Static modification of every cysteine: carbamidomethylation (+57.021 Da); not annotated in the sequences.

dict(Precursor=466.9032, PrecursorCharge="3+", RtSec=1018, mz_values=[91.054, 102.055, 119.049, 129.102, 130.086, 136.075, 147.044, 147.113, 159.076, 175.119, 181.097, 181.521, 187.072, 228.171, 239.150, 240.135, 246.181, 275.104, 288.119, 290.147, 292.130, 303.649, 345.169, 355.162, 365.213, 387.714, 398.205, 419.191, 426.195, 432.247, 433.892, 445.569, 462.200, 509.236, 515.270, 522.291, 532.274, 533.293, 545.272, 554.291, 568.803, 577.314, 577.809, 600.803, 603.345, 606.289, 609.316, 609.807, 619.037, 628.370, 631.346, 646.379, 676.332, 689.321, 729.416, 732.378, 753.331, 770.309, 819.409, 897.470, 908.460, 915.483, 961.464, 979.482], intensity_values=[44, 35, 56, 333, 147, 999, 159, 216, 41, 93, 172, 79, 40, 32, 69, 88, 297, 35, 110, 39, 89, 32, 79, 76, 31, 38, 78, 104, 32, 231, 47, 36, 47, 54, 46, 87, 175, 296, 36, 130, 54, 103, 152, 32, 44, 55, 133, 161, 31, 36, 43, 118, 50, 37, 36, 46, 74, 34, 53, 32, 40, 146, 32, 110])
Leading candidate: YQKGEM[Oxidation]LTGEVK, 99%
Elemental formula: C60H99N15O21S
Error: +1.2 ppm
Bond coverage: 8 of 11
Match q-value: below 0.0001
Protein: Tryptophan--tRNA ligase, cytoplasmic (TGME49_288360, A0A125YPR4)
Organism: Toxoplasma gondii
Precursor neutral mass: 1397.688 Da
Labelled peaks: {"102.055": "imm(E)", "129.102": "y1-H2O", "130.086": "y1-NH3", "136.075": "imm(Y)", "147.113": "y1", "159.076": "int(TG)", "187.072": "int(GE)", "228.171": "y2-H2O", "246.181": "y2", "275.104": "b2-NH3", "288.119": "int(TGE)", "292.130": "b2", "303.649": "b5^2", "432.247": "y4", "445.569": "parent-CH4SO^3", "462.200": "int(KGEM[Oxidation])", "522.291": "y10-CH4SO^2", "533.293": "y5", "554.291": "y10^2", "606.289": "b5", "609.316": "y11-H2O^2", "609.807": "y11-NH3^2", "628.370": "y6-H2O", "646.379": "y6", "729.416": "y7-CH4SO", "753.331": "b6", "915.483": "y9-CH4SO", "961.464": "y9-H2O", "979.482": "y9"}

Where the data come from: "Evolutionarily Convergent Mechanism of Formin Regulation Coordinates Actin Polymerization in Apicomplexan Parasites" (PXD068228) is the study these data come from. organism=Toxoplasma gondii ME49. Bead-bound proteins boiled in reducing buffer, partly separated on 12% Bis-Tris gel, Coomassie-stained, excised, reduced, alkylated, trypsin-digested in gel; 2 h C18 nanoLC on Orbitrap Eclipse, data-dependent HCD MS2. Conditions of this sample: strain: ME49; extract: in-gel tryptic digest. Cleaved with trypsin. The data come from Orbitrap Eclipse.